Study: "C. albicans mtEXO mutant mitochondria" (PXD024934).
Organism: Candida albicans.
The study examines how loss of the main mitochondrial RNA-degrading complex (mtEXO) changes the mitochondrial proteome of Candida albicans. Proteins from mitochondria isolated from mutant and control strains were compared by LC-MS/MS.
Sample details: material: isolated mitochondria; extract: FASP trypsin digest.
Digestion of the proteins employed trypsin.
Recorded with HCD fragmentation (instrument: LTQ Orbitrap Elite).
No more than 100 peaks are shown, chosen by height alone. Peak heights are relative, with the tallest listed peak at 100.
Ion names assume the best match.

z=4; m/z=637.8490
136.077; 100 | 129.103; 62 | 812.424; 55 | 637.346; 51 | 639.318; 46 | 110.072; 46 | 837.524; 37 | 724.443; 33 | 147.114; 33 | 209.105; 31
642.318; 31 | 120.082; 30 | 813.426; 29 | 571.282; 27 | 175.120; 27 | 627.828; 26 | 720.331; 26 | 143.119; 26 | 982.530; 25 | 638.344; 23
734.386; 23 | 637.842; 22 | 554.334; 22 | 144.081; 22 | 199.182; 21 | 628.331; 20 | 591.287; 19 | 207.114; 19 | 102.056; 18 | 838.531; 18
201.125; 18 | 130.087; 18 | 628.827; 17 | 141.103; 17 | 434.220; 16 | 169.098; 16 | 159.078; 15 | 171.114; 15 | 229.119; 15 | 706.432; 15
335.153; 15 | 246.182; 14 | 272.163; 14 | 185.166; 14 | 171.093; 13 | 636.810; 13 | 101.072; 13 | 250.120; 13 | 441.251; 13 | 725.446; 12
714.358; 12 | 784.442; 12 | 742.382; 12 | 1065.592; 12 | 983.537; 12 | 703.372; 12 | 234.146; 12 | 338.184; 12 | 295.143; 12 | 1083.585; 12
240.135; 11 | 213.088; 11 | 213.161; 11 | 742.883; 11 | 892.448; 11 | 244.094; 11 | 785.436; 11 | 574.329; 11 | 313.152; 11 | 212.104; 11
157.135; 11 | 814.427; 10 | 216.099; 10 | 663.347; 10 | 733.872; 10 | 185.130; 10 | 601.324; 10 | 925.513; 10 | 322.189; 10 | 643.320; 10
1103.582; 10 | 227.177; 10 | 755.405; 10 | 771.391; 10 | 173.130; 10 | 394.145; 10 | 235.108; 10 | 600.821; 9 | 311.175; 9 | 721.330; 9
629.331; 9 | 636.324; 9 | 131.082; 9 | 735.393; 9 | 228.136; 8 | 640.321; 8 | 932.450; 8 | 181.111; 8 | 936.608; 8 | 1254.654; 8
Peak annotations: 102.056 -> Imm-E | 110.072 -> Imm-H | 143.119 -> a2 | 171.114 -> b2 | 175.120 -> y1 | 209.105 -> y3-NH3²⁺ | 212.104 -> int. PGG | 216.099 -> int. GGT | 228.136 -> int. GIG | 272.163 -> int. GTI | 313.152 -> y5-NH3²⁺ | 322.189 -> int. LAH | 335.153 -> y2 | 434.220 -> y3 | 571.282 -> y4 | 627.828 -> y12²⁺ | 628.331 -> y12²⁺ 13C | 628.827 -> y12²⁺ 13C2 | 629.331 -> y12²⁺ 13C3 | 642.318 -> y5 | 643.320 -> y5 13C | 663.347 -> y13²⁺ | 706.432 -> b8-H2O | 724.443 -> b8 | 725.446 -> b8 13C | 733.872 -> y15-NH3²⁺ | 742.382 -> y15²⁺ | 742.883 -> y15²⁺ 13C | 755.405 -> y6 | 812.424 -> y7 | 813.426 -> y7 13C | 814.427 -> y7 13C2 | 837.524 -> b9 | 838.531 -> b9 13C | 925.513 -> y8 | 936.608 -> b10 | 982.530 -> y9 | 983.537 -> y9 13C | 1083.585 -> y10 | 1254.654 -> y12
Peptide call: GLIKPGGTIVEGTAGNTGIGLAHVC(cam)R
Estimated confidence: 99%
Mods: carbamidomethylation on C25 | Precursor error: +3.0 ppm | Matched intensity: 41% | Bond coverage: 17 of 25 | Organism: Candida albicans | Residues the ladder does not order: G1-L2, I3-T8, G12-T13, G15-N16